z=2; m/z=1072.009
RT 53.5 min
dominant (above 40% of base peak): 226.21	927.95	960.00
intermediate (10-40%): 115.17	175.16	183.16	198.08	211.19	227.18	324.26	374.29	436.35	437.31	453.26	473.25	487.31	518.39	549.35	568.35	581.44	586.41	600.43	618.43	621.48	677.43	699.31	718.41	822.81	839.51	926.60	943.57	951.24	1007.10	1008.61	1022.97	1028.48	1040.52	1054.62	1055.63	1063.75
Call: PQPIIEQHEM(ox)NYEELTR (probable)
Intensity explained: 29%
Bonds covered: 6 of 16
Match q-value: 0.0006
From protein: Uncharacterized protein (SPN3US_0176, G5DER9)
Protein's organism: Salmonella phage
Fragment matches:
* 175.16 = y1
* 198.08 = a2
* 226.21 = b2
* 436.35 = b4
* 518.39 = y4
* 549.35 = b5
* 926.60 = b8-NH3
* 943.57 = b8
* 1054.62 = b9-H2O

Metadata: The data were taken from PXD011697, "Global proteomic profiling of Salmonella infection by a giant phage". The sample material stems from Salmonella phage SPN3US. The study asks whether mass spectrometry can characterise the proteome of the giant Salmonella phage SPN3US during liquid infection of Salmonella Typhimurium. Cultures were infected with phage or mock-infected with buffer and sampled at several time points after infection. Whole-cell proteins were separated by SDS-PAGE and each lane was cut into slices for LC-MS/MS. Digestion enzyme: trypsin. MS/MS acquired on Orbitrap Fusion Lumos. The fragment scans are low resolution (about ±0.5 m/z).